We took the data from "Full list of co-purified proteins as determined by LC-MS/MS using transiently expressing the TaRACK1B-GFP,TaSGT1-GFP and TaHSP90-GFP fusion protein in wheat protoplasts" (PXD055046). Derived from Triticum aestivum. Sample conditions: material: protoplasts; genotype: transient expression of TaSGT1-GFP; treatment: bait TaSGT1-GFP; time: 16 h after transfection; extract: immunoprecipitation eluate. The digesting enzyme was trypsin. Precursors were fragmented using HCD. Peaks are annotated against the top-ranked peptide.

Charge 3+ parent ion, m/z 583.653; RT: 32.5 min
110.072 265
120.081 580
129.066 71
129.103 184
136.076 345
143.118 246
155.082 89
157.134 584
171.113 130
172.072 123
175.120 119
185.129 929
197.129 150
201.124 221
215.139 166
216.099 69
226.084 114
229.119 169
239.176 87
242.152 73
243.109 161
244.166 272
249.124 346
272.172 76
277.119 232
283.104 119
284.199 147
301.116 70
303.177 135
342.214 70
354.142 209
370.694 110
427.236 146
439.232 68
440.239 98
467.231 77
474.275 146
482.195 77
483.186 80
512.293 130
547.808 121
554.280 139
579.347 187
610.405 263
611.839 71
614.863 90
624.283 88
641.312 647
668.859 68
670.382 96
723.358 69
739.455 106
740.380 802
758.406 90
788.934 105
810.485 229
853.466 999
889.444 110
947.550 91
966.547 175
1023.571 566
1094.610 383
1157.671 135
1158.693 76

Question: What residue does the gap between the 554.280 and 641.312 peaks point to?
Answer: Gap of 87.032 observed, consistent with residue mass 87.032 for serine (S).

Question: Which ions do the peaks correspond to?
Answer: 175.120 y1; 303.177 y3; 440.239 y4; 554.280 y5; 641.312 y6; 740.380 y7; 370.694 y7(2+); 853.466 y8; 427.236 y8(2+); 966.547 y9; 1023.571 y10; 512.293 y10(2+); 1094.610 y11; 547.808 y11(2+); 611.839 y13(2+); 668.859 y14(2+); 185.129 b2; 284.199 b3; 624.283 y6-17; 723.358 y7-17; 157.134 a2; 129.066 internal GA; 143.118 internal AV-28; 171.113 internal AV; 172.072 internal NG; 201.124 internal VE-28; 229.119 internal VE; 242.152 internal AGI; 243.109 internal NGA; 283.104 internal ENG-18; 301.116 internal ENG; 110.072 imm. H

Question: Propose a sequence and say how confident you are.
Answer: LAVENGAAGIIVSNHGAR
Match probability: 99%

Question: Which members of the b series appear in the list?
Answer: b2 and b3.